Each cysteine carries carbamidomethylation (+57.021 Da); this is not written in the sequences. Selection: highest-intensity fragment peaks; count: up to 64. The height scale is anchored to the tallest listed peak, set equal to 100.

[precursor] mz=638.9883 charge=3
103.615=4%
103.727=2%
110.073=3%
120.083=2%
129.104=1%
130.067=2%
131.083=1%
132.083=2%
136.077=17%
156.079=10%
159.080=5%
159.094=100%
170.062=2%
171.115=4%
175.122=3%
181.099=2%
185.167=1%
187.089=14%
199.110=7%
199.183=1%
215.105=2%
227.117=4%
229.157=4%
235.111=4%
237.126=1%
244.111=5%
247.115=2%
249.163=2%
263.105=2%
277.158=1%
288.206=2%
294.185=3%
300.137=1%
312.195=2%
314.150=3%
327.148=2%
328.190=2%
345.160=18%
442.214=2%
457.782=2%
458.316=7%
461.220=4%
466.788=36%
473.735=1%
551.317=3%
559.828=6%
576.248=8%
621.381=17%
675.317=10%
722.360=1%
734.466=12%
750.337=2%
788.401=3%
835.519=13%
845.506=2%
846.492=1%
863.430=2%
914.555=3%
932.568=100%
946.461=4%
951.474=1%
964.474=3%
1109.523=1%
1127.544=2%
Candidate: DFTKEELTYLVDFSAH (confidence 99%)
Formula: C88H127N19O29
Calculated mass: 1913.9047 Da
Mass error: +20.0 ppm
Explained intensity: 17%
Backbone bonds with an ion: 11 of 15
Organism: Carnobacterium maltaromaticum
Cleavage: one end was not made by the enzyme
Fragment assignments:
103.615=4% ?
103.727=2% ?
110.073=3% immonium H
120.083=2% immonium F
129.104=1% ?
130.067=2% ?
131.083=1% ?
132.083=2% ?
136.077=17% immonium Y
156.079=10% y1
159.080=5% ?
159.094=100% ?
170.062=2% ?
171.115=4% ?
175.122=3% ?
181.099=2% ?
185.167=1% ?
187.089=14% ?
199.110=7% ?
199.183=1% ?
215.105=2% ?
227.117=4% y2
229.157=4% ?
235.111=4% a2
237.126=1% ?
244.111=5% ?
247.115=2% ?
249.163=2% ?
263.105=2% b2
277.158=1% ?
288.206=2% ?
294.185=3% ?
300.137=1% ?
312.195=2% ?
314.150=3% y3
327.148=2% ?
328.190=2% ?
345.160=18% ?
442.214=2% ?
457.782=2% ?
458.316=7% ?
461.220=4% y4
466.788=36% ?
473.735=1% b8-H2O(2+)
551.317=3% ?
559.828=6% ?
576.248=8% y5
621.381=17% ?
675.317=10% y6
722.360=1% ?
734.466=12% ?
750.337=2% b6
788.401=3% y7
835.519=13% ?
845.506=2% ?
846.492=1% ?
863.430=2% b7
914.555=3% ?
932.568=100% ?
946.461=4% b8-H2O
951.474=1% y8
964.474=3% b8
1109.523=1% b9-H2O
1127.544=2% b9

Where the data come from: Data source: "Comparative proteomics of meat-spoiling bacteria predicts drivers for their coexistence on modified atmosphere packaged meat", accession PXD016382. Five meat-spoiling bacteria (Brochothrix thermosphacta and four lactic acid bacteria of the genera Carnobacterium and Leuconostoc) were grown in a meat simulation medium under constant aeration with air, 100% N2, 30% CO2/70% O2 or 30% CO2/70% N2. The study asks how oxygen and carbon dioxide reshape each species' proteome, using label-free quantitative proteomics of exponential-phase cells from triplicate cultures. Sample conditions: material: bacterial cells; medium: meat simulation medium; time: exponential growth phase. Proteolytic enzyme: trypsin. Setup: Q Exactive HF-X, HCD.